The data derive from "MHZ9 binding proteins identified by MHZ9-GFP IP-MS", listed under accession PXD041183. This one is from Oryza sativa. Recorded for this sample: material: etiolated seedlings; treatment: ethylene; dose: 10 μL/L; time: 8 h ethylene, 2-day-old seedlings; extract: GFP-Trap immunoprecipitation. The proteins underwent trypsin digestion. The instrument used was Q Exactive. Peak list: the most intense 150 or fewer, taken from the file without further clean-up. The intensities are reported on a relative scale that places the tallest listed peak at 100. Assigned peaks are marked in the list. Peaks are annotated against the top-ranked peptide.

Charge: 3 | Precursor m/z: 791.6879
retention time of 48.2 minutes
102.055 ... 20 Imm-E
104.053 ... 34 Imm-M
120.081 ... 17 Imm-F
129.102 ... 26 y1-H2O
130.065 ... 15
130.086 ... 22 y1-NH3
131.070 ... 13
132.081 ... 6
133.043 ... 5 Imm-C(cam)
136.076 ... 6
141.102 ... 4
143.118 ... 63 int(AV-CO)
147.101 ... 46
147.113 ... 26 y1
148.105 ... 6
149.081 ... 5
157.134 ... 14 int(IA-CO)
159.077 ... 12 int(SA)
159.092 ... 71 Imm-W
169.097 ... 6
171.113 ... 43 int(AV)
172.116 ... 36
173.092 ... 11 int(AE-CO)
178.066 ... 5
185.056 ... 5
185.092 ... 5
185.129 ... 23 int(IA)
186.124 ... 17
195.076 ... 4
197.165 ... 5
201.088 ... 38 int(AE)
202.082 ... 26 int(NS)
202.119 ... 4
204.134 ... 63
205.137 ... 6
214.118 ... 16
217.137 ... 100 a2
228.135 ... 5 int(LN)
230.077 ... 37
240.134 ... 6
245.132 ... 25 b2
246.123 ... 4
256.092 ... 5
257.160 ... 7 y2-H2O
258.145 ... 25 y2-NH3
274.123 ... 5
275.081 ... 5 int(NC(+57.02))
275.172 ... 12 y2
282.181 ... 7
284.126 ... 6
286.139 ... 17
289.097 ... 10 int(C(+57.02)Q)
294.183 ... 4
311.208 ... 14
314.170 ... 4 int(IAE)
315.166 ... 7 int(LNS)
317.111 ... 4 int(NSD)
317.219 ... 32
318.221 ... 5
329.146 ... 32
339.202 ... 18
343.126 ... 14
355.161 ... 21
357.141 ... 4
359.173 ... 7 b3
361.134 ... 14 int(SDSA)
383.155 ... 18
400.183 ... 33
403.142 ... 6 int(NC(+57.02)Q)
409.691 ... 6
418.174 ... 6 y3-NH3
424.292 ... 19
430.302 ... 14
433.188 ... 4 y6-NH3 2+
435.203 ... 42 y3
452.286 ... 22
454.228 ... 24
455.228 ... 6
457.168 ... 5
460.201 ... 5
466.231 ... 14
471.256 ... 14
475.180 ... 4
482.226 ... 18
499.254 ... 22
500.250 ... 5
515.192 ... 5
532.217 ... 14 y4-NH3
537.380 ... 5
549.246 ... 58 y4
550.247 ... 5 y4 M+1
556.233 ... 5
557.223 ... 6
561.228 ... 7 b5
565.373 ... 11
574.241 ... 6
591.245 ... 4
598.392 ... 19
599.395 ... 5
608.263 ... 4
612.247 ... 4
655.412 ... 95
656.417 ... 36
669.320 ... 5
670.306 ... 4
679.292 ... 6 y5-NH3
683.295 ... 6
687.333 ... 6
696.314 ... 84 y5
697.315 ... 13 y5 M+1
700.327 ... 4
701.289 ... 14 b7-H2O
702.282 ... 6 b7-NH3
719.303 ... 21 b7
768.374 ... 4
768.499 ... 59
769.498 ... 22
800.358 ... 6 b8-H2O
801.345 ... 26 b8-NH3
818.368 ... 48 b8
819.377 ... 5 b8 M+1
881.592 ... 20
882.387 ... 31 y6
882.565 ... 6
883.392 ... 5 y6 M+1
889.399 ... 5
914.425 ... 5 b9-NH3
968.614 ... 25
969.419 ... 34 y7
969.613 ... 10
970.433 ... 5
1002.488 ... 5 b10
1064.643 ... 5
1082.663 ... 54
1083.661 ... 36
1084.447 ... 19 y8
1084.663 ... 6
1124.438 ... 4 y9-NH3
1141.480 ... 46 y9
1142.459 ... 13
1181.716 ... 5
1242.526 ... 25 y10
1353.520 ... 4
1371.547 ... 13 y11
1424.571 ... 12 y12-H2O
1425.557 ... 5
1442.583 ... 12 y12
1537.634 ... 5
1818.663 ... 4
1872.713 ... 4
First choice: MLNSDSAVIAETGDSWFNC(+57.02)QK
Match confidence: very strong
Modified residues: carbamidomethylation on C19 | Chemical formula: C100H153N27O36S2 | Theoretical neutral mass: 2372.0413 Da | Intensity explained: 50% | Bond coverage: 17 of 20 | Precursor neutral mass: 2372.042 Da